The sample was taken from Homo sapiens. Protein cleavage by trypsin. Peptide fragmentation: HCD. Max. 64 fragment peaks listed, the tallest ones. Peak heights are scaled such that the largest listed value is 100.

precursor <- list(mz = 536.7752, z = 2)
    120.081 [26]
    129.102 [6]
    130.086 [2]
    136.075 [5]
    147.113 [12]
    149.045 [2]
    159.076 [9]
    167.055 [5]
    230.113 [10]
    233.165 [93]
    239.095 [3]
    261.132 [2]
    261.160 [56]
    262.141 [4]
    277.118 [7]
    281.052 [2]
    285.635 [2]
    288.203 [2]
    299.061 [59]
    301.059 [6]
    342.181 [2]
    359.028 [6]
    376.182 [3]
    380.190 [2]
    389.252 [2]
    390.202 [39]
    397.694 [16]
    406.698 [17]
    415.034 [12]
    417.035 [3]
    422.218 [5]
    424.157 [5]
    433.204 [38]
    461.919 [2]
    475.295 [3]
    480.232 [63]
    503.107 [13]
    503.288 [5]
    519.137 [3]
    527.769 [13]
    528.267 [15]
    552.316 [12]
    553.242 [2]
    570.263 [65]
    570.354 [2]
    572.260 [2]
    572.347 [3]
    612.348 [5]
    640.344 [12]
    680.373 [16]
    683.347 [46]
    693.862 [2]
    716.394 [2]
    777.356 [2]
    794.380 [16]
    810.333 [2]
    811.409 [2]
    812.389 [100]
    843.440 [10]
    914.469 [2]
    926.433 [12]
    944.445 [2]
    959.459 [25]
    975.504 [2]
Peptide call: LFQ(+0.98)IHGNDK (99%)
PTMs: deamidation on Q3
Molecular formula: C48H73N13O15
Theoretical neutral mass: 1071.5349 Da
Cleavages seen: 8 of 8
Stretches of unproven order: none
Explained peaks: immonium F = 120.081, y1-H2O = 129.102, y1-NH3 = 130.086, y1 = 147.113, a2 = 233.165, b2 = 261.160, y2 = 262.141, y5-NH3²⁺ = 277.118, y5²⁺ = 285.635, y6²⁺ = 342.181, y3 = 376.182, internal Q(+0.98)IH = 380.190, b3 = 390.202, b7-NH3²⁺ = 397.694, y7²⁺ = 406.698, internal HGND = 424.157, y4 = 433.204, y8²⁺ = 480.232, b4 = 503.288, precursor-H2O²⁺ = 527.769, precursor-H2O²⁺ iso1 = 528.267, y5 = 570.263, a5 = 612.348, b5 = 640.344, y6 = 683.347, b7-NH3 = 794.380, b7 = 811.409, y7 = 812.389, b8 = 926.433, y8 = 959.459